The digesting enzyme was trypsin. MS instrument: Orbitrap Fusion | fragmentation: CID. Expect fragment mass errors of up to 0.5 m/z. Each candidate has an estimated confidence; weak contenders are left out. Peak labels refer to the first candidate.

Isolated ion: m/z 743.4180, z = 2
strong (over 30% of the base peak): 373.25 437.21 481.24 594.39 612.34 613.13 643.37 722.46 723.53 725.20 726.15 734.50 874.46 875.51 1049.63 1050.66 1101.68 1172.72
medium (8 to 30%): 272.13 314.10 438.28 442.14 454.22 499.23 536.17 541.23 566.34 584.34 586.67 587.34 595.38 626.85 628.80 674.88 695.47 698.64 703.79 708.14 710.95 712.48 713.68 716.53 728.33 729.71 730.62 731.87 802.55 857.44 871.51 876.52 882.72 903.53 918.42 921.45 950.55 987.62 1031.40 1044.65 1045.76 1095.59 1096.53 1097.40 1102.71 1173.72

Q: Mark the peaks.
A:
- 437.21: y3
- 536.17: y4
- 874.46: y7
- 987.62: y8
- 1044.65: y9
- 1101.68: y10
- 1172.72: y11
- 643.37: y12²⁺
- 314.10: b3
- 442.14: b5
- 499.23: b6
- 612.34: b7
- 950.55: b10
- 1049.63: b11
- 272.13: y2-H2O
- 857.44: y7-NH3
- 481.24: b6-H2O
- 584.34: a7
- 734.50: parent-H2O²⁺
- 438.28: y3 isotope
- 875.51: y7 isotope
- 1045.76: y9 isotope
- 1050.66: b11 isotope
- 1102.71: y10 isotope
- 1173.72: y11 isotope

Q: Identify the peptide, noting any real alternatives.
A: EALAGGIQPLVFDR
Est. probability: 99%